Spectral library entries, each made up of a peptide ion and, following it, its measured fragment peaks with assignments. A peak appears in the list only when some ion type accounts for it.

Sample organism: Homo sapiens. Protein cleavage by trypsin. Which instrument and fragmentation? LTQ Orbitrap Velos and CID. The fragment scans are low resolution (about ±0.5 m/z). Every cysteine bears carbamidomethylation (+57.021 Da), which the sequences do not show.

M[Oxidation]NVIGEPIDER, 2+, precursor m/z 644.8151
245.05 8 b2-NH3
262.12 20 b2
304.24 28 y2
344.24 8 b3-NH3
361.22 71 b3
362.21 8 b3 13C
446.34 8 a4
474.28 26 b4
531.29 8 b5
571.41 21 y10++
660.29 12 b6
758.33 15 y6
759.28 8 y6 13C
815.38 100 y7
816.39 30 y7 13C
928.43 82 y8
929.41 25 y8 13C
985.44 8 b9
1027.48 10 y9
Est. probability: 0.99